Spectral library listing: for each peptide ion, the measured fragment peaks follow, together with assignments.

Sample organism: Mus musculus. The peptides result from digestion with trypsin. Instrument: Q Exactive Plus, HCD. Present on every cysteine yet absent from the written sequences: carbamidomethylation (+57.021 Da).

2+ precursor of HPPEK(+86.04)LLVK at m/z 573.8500
110.072 | 100 (immonium H)
129.102 | 30 (y1-18)
130.087 | 26 (y1-17)
136.076 | 6
147.113 | 47 (y1)
152.107 | 7
157.134 | 25
170.118 | 35
173.476 | 13
187.144 | 22
210.026 | 6
211.009 | 11
235.120 | 82 (b2)
246.182 | 18 (y2)
272.161 | 5
312.191 | 6
314.161 | 9 (b3-18)
326.169 | 4
329.173 | 5 (b5-18^2)
334.215 | 18
338.177 | 15 (b5^2)
359.264 | 7 (y3)
362.211 | 5
387.190 | 5
414.200 | 4
441.235 | 23 (int(PEK(+86.04)))
456.795 | 23 (y7^2)
457.291 | 12
472.349 | 5 (y4)
475.294 | 4
478.242 | 10
505.320 | 78 (y8^2)
527.261 | 5
538.285 | 16 (int(PPEK(+86.04)))
544.285 | 14
554.320 | 17 (int(PEK(+86.04)L))
564.842 | 23 (parent-18^2)
576.314 | 5
623.385 | 10
639.413 | 5
651.374 | 26 (int(PPEK(+86.04)L))
667.403 | 18 (int(PEK(+86.04)LL))
675.346 | 14 (b5)
686.484 | 6 (y5)
691.346 | 7
736.461 | 8
764.460 | 39 (int(PPEK(+86.04)LL))
766.478 | 7 (int(PEK(+86.04)LLV))
767.462 | 7
770.422 | 11 (b6-18)
785.426 | 12
788.433 | 30 (b6)
815.525 | 4 (y6)
856.488 | 5
863.528 | 20
883.517 | 14 (b7-18)
884.503 | 8
901.517 | 20 (b7)
912.580 | 58 (y7)
932.499 | 5
962.501 | 13
982.580 | 6 (b8-18)
1000.594 | 7 (b8)
1009.637 | 43 (y8)
ID confidence: 90%

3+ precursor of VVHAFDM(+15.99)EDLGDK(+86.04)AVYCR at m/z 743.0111
110.072 | 41 (immonium H)
120.081 | 14 (immonium F)
129.102 | 18
130.086 | 10
136.076 | 48 (immonium Y)
142.087 | 9
147.114 | 23
149.045 | 8
152.108 | 25
158.093 | 7 (y1-17)
167.056 | 13
167.093 | 12
170.118 | 100
171.149 | 15 (a2)
173.469 | 7
173.488 | 15
175.119 | 13 (y1)
178.062 | 13
187.145 | 31
195.089 | 47
233.093 | 8
253.094 | 7
262.152 | 35
278.155 | 14
286.177 | 9
299.063 | 32
300.062 | 13
301.060 | 11
308.173 | 15 (int(VHA))
318.123 | 9 (y2-17)
335.151 | 10 (y2)
336.204 | 13 (b3)
342.183 | 17
359.031 | 12
361.028 | 11
387.189 | 15 (int(GDK(+86.04)))
399.264 | 9
481.192 | 9 (y3-17)
498.214 | 35 (y3)
535.250 | 16
593.344 | 9
597.283 | 31 (y4)
621.293 | 13
663.876 | 67
668.320 | 57 (y5)
721.325 | 19
750.345 | 13
858.396 | 14
882.452 | 18 (y6)
936.416 | 34
985.580 | 27
986.570 | 10
996.468 | 7
997.474 | 16 (y7)
1054.503 | 32 (y8)
1060.458 | 26
1207.563 | 10
1208.597 | 9
1223.516 | 17
1229.695 | 10
1322.602 | 9
1336.595 | 9
1337.626 | 7
1362.603 | 9
ID confidence: 90%